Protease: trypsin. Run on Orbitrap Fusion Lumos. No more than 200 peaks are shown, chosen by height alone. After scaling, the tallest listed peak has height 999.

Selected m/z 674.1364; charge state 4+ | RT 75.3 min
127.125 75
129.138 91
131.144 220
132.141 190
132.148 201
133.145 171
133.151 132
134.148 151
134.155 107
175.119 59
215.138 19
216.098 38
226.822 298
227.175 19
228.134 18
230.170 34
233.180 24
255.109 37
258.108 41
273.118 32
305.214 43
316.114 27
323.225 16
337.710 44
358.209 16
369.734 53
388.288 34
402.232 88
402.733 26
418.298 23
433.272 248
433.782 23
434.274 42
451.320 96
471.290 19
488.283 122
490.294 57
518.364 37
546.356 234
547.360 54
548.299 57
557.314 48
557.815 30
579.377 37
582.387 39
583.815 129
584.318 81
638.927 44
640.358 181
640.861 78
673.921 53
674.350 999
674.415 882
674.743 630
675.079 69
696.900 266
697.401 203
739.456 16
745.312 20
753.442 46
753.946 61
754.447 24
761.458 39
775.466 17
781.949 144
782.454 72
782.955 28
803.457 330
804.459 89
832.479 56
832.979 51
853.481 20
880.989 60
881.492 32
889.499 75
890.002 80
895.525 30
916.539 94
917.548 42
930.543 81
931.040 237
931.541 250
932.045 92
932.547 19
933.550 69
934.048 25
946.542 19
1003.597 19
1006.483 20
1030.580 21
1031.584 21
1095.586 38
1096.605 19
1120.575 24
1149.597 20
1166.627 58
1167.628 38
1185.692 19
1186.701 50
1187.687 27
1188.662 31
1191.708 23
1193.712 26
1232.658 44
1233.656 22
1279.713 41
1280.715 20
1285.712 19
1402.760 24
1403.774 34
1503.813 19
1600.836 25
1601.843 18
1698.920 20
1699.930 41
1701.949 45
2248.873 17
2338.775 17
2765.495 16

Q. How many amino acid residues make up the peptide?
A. It has 19 residues.

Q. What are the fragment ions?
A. 175.119: y1+; 369.734: y3++; 853.481: y4+; 1095.586: y7+; 548.299: y7++; 1166.627: y8+; 583.815: y8++; 1279.713: y9+; 640.358: y9++; 696.900: y10++; 753.442: y11++; 781.949: y12++; 832.479: y13++; 889.499: y14++; 433.272: b1+; 546.356: b2+; 803.457: b4+; 916.539: b5+; 1030.580: b6+; 1188.662: b8+; 1149.597: y8-NH3+; 880.989: y14-NH3++; 518.364: a2+; 775.466: a4+; 216.098: internal NT; 227.175: internal IL; 228.134: internal IN; 255.109: internal NTG-H2O; 258.108: internal QE; 273.118: internal NTG; 305.214: cleaved tag; 127.125: tag reporter; 129.138: tag reporter; 131.144: tag reporter; 132.141: tag reporter; 132.148: tag reporter; 133.145: tag reporter; 133.151: tag reporter; 134.148: tag reporter; 134.155: tag reporter; 434.274: b1+ isotope; 547.360: b2+ isotope; 584.318: y8++ isotope; 640.861: y9++ isotope; 697.401: y10++ isotope; 753.946: y11++ isotope; 754.447: y11++ 2nd isotope; 782.454: y12++ isotope; 782.955: y12++ 2nd isotope; 804.459: b4+ isotope; 832.979: y13++ isotope; 881.492: y14-NH3++ isotope; 890.002: y14++ isotope; 917.548: b5+ isotope; 1031.584: b6+ isotope; 1167.628: y8+ isotope; 1280.715: y9+ isotope

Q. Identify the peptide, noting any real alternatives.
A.
1) (tmtpro)-QIQEINTGILIANGADMK(tmtpro)R [0.99]